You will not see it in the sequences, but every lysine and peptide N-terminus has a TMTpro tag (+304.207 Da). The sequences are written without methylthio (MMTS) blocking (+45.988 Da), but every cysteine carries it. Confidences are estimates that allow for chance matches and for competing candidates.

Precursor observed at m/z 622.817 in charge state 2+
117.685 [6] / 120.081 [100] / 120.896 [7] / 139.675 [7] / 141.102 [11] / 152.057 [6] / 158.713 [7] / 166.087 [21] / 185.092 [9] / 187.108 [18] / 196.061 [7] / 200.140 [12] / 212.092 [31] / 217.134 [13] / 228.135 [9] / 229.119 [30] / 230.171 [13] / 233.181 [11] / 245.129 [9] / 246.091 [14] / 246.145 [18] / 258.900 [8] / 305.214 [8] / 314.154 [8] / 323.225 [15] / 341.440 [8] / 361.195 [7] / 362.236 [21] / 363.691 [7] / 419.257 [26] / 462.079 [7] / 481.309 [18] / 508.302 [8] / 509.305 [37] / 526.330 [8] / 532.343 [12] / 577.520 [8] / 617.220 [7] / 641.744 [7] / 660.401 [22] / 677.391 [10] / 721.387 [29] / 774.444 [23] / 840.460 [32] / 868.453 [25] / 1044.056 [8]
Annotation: y2 +NL 246.15, b1 +G 362.24, b2 +F 509.31, b4 +DP 721.39, b5 +F 868.45, y2-H2O 228.14, y2-NH3 229.12, a2 481.31, a5 840.46, immonium F 120.08, whole tag 305.21
Call: GFDPFMNL, near certain, 98%
Modified residues: only the fixed ones
Elemental formula: C52[13C]7H86N10[15N]2O15S
Monoisotopic mass: 1243.6232 Da
Explained intensity: 45%
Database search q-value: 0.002
Specificity: one end was not made by the enzyme

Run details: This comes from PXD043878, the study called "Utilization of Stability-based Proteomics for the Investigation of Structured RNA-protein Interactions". The material is from Homo sapiens. Conditions of this sample: strain: LNCaP; material: nuclear lysate. Peptides were generated by digestion with trypsin. Acquisition: HCD on Orbitrap Exploris 480.